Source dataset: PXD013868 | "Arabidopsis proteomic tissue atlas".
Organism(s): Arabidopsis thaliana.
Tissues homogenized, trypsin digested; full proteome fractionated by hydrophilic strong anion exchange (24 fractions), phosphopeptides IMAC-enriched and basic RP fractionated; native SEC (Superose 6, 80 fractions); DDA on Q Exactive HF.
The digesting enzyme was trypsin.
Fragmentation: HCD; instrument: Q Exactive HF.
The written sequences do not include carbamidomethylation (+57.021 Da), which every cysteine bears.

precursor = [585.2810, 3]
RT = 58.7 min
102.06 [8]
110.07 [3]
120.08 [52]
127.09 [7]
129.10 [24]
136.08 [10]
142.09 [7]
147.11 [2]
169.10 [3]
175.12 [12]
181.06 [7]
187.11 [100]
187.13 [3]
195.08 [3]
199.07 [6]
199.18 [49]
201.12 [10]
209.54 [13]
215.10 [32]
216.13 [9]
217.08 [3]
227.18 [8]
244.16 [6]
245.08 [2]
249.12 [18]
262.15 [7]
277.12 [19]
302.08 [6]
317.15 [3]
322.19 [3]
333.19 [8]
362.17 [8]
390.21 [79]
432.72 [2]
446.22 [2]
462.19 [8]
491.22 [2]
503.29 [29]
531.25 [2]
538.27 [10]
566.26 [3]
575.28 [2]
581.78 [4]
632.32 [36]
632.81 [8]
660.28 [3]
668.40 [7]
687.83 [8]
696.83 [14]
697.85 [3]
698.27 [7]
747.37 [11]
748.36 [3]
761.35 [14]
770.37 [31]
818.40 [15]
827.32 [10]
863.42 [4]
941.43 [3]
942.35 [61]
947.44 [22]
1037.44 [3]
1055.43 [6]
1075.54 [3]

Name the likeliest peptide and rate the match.
DVFETSKEADEIGASR (99%)

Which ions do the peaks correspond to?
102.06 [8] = immonium E
110.07 [3] = none
120.08 [52] = immonium F
127.09 [7] = none
129.10 [24] = none
136.08 [10] = none
142.09 [7] = none
147.11 [2] = none
169.10 [3] = none
175.12 [12] = y1
181.06 [7] = none
187.11 [100] = a2
187.13 [3] = none
195.08 [3] = none
199.07 [6] = none
199.18 [49] = none
201.12 [10] = none
209.54 [13] = none
215.10 [32] = b2
216.13 [9] = SK internal
217.08 [3] = DE-CO internal
227.18 [8] = none
244.16 [6] = none
245.08 [2] = DE internal
249.12 [18] = FE-CO internal
262.15 [7] = y2
277.12 [19] = FE internal
302.08 [6] = none
317.15 [3] = none
322.19 [3] = none
333.19 [8] = y3
362.17 [8] = b3
390.21 [79] = y4
432.72 [2] = none
446.22 [2] = ETSK internal
462.19 [8] = none
491.22 [2] = b4
503.29 [29] = y5
531.25 [2] = none
538.27 [10] = y10^2
566.26 [3] = none
575.28 [2] = none
581.78 [4] = y11^2
632.32 [36] = y12^2
632.81 [8] = none
660.28 [3] = none
668.40 [7] = none
687.83 [8] = y13-H2O^2
696.83 [14] = y13^2
697.85 [3] = none
698.27 [7] = none
747.37 [11] = y7
748.36 [3] = none
761.35 [14] = none
770.37 [31] = y14^2
818.40 [15] = y8
827.32 [10] = none
863.42 [4] = none
941.43 [3] = none
942.35 [61] = none
947.44 [22] = y9
1037.44 [3] = none
1055.43 [6] = none
1075.54 [3] = y10

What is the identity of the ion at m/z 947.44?
What appears at m/z 947.44 is y9, namely the last 9 residues (EADEIGASR), charge 1+.

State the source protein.
Protein KAKU4 (KAKU4, Q949W6), residues 437 to 452 (shared; other genes: 2).

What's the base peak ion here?
m/z 187.11 represents a2, namely the first 2 residues (DV), charge 1+, minus CO.

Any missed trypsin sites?
1 left uncut: after K7.